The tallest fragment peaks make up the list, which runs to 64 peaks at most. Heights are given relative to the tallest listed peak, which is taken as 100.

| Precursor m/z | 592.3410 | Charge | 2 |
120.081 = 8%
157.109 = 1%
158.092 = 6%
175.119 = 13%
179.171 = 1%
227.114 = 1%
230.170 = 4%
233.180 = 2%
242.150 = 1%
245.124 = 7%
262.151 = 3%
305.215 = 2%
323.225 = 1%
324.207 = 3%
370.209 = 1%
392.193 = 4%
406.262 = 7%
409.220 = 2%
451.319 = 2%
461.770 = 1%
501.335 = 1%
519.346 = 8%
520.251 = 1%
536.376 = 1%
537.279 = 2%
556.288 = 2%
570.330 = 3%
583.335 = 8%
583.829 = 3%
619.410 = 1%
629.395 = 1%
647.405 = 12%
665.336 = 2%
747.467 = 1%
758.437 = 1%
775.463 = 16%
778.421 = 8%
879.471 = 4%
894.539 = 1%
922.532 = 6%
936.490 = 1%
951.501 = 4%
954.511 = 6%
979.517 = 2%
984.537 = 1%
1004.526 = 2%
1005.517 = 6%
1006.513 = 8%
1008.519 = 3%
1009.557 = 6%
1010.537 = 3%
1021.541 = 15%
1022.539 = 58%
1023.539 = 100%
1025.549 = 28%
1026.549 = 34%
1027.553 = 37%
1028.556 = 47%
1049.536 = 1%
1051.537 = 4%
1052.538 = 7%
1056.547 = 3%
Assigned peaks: [(120.081, "Imm-F"), (157.109, "y(1)-H2O"), (158.092, "y(1)-NH3"), (175.119, "y(1)"), (245.124, "y(2)-NH3"), (262.151, "y(2)"), (305.215, "cleaved tag"), (370.209, "int(LQQ)"), (392.193, "y(3)-NH3"), (406.262, "b(1)"), (409.220, "y(3)"), (501.335, "b(2)-H2O"), (519.346, "b(2)"), (520.251, "y(4)-NH3"), (537.279, "y(4)"), (583.335, "precursor-H2O++"), (583.829, "precursor-NH3++"), (619.410, "a(3)"), (629.395, "b(3)-H2O"), (647.405, "b(3)"), (665.336, "y(5)"), (747.467, "a(4)"), (758.437, "b(4)-NH3"), (775.463, "b(4)"), (778.421, "y(6)"), (894.539, "a(5)"), (922.532, "b(5)"), (1009.557, "b(6)")]
Sequence: (+304.21)-TLQQFSR
Conf.: very high
Other candidates: none close
Calculated mass: 1182.6682 Da
Precursor mass error: -0.6 ppm
Share of listed intensity explained: 25%
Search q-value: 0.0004
Observed mass: 1182.667 Da
Cleavage: one end was not made by the enzyme
Stretches of unproven order: none

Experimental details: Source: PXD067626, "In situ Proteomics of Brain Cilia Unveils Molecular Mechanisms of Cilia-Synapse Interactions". The sample was sourced from Mus musculus. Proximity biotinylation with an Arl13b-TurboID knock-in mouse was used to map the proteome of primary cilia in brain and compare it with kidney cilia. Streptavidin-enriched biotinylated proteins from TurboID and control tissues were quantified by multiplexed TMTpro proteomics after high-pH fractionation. Sample conditions: extract: streptavidin-enriched biotinylated proteins; fraction: fraction 8. Proteins were digested with trypsin. Peptide fragmentation: HCD.